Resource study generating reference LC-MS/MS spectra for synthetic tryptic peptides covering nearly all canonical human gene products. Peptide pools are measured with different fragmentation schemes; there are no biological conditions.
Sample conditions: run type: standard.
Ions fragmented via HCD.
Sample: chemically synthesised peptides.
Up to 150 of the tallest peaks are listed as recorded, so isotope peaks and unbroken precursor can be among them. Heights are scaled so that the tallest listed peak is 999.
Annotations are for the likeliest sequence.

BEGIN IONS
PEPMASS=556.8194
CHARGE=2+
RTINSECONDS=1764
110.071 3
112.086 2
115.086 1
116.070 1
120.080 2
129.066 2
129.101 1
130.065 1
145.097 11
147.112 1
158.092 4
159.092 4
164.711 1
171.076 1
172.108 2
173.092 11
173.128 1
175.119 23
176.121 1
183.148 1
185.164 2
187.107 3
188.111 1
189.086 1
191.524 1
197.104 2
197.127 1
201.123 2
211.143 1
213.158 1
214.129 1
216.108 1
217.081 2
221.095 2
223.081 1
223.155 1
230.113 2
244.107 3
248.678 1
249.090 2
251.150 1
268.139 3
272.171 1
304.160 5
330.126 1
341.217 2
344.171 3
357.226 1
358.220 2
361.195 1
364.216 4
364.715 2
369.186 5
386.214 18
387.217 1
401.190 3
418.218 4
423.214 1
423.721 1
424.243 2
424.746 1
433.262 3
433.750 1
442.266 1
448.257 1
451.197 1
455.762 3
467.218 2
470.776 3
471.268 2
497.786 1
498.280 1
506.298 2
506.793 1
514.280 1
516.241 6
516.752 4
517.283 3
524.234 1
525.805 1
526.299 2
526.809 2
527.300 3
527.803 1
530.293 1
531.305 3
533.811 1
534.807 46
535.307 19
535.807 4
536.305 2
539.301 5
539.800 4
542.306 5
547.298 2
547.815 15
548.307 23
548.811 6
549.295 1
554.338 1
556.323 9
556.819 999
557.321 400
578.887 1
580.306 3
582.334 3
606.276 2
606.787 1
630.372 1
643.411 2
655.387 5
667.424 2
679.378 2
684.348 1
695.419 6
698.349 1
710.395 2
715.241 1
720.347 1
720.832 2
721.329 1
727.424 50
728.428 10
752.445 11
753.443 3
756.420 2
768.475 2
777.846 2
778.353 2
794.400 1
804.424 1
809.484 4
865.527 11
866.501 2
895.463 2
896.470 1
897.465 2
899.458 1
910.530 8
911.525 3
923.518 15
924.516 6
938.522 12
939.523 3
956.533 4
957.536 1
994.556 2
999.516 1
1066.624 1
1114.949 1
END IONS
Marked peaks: 175.12 (y1 +R) | 361.20 (y2 +W) | 418.22 (y3 +G) | 531.31 (y4 +L) | 630.37 (y5 +V) | 727.42 (y6 +P) | 364.22 (y6²⁺) | 442.27 (y7²⁺ +R) | 470.78 (y8²⁺ +G) | 506.30 (y9²⁺ +A) | 173.09 (b2 +TA) | 230.11 (b3 +G) | 386.21 (b4 +R) | 582.33 (b6 +PV) | 695.42 (b7 +L) | 752.45 (b8 +G) | 938.52 (b9 +W) | 158.09 (y1-NH3) | 344.17 (y2-NH3) | 401.19 (y3-NH3) | 514.28 (y4-NH3) | 710.40 (y6-NH3) | 866.50 (y7-NH3) | 433.75 (y7-NH3²⁺) | 923.52 (y8-NH3) | 994.56 (y9-NH3) | 497.79 (y9-NH3²⁺) | 369.19 (b4-NH3) | 145.10 (a2) | 358.22 (a4) | 554.34 (a6) | 667.42 (a7) | 910.53 (a9) | 547.82 (precursor-H2O²⁺) | 548.31 (precursor-NH3²⁺) | 556.82 (precursor²⁺) | 129.07 (int AG) | 185.16 (int VL-CO) | 197.13 (int PV) | 213.16 (int VL) | 214.13 (int GR) | 244.11 (int GW) | 112.09 (imm. R-NH3) | 159.09 (imm. W) | 176.12 (y1+i) | 364.72 (y6²⁺+i) | 387.22 (b4+i) | 548.81 (precursor-NH3²⁺+i) | 557.32 (precursor²⁺+i) | 728.43 (y6+i) | 753.44 (b8+i) | 924.52 (y8-NH3+i) | 939.52 (b9+i)
Leading candidate: TAGRPVLGWR
Estimated probability: 0.99
Other contenders: none found
Modifications: none
Precursor error: -0.7 ppm
Explained intensity: 87%
Bonds covered: 9 of 9
Observed mass: 1111.624 Da
Stretches of unproven order: none